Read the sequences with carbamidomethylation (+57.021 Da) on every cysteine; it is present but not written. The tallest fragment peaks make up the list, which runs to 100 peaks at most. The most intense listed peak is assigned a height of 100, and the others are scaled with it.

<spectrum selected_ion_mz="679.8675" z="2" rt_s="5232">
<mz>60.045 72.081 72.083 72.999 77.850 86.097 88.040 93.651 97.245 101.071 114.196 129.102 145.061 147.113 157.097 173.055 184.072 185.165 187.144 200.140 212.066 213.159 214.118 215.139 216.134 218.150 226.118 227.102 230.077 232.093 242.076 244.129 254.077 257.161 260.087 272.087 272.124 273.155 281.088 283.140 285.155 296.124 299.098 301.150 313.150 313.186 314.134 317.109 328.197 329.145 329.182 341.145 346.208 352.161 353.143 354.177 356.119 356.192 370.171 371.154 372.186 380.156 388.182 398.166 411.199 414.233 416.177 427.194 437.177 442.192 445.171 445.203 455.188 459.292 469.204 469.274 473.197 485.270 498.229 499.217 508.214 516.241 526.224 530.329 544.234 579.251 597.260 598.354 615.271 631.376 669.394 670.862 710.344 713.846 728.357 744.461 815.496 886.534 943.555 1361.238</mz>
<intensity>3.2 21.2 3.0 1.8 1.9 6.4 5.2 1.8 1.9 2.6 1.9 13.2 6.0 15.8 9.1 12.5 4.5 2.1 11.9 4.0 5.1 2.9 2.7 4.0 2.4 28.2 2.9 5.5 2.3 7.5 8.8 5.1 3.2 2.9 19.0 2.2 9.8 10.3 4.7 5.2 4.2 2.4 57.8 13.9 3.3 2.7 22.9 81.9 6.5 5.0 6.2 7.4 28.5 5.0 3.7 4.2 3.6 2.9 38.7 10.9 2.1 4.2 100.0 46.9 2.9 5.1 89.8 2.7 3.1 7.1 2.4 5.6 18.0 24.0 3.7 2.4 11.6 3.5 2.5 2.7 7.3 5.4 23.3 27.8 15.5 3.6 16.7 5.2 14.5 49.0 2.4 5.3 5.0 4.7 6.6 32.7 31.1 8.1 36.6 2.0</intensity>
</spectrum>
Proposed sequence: DGSGVGAALTALQAK (firm)
Modifications: none; Error: +0.2 ppm; Share of listed intensity explained: 80%; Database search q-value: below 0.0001; From protein: Phosphotransferase (CNAG_03769, J9VNK3); Protein positions: 454-468; Observed mass: 1357.720 Da
Peak annotations:
388.182,a5
416.177,b5
317.109,b4
299.098,b4-18
631.376,y6
398.166,b5-18
943.555,y10
744.461,y7
815.496,y8
346.208,y3
218.150,y2
530.329,y5
459.292,y4
526.224,b7-18
72.081,imm. V
260.087,b3
455.188,b6-18
597.260,b8-18
147.113,y1
544.234,b7
615.271,b8
301.150,internal GSGV
129.102,y1-18
173.055,b2
187.144,internal LT-28
473.197,b6
157.097,internal GV
242.076,b3-18
886.534,y9
232.093,a3
728.357,b9
328.197,y3-18
86.097,imm. L/I
329.182,y3-17
145.061,a2
445.203,a6
516.241,a7
670.862,prec-18(2+)
88.040,a1
244.129,internal SGV
414.233,internal TALQ
710.344,b9-18
285.155,internal GVGA
200.140,y2-18
215.139,internal LT
60.045,imm. S
226.118,internal SGV-18
214.118,internal GVG
313.186,internal ALQ
101.071,imm. Q

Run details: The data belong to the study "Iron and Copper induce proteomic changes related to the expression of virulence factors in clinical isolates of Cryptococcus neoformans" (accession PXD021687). Species sampled: Cryptococcus neoformans VNI. Sample conditions: strain: clinical isolate 2807 (VNI); material: cytoplasmic protein extract of yeast cells; medium: minimal medium. The peptides come from proteins digested with trypsin. The peptides were measured on Q Exactive HF.